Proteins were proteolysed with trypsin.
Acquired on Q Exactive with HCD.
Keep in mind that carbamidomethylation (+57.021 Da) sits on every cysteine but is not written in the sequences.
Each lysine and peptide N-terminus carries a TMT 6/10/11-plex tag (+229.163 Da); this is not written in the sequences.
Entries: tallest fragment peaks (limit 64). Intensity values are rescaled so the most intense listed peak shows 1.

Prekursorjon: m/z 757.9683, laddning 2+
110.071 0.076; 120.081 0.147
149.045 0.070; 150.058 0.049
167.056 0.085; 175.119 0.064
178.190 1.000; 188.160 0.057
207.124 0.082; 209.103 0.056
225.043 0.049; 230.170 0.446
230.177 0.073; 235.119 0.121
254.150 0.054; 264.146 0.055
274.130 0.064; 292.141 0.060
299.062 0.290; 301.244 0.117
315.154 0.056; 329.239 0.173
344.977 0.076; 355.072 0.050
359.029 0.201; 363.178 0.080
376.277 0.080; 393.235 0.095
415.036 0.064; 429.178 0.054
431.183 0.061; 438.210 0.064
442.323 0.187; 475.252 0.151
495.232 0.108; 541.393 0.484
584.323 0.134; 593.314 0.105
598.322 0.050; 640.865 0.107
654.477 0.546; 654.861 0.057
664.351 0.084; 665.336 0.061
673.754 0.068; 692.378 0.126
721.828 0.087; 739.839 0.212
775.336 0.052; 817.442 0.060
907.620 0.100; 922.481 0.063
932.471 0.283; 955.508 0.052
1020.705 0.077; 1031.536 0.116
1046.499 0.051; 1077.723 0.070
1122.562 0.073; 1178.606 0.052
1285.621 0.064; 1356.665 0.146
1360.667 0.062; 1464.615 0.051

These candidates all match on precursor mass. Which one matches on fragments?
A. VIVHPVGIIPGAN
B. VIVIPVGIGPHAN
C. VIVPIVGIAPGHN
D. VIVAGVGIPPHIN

B (VIVIPVGIGPHAN).

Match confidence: firm
Ion assignments: [(110.071, "imm H"), (230.170, "intact tag"), (254.150, "PVG internal"), (292.141, "GPH internal"), (301.244, "a_1"), (329.239, "b_1"), (363.178, "GPHA internal"), (438.210, "y_4"), (442.323, "b_2"), (495.232, "y_5"), (541.393, "b_3"), (654.477, "b_4"), (665.336, "y_7"), (907.620, "b_7"), (1020.705, "b_8"), (1077.723, "b_9")]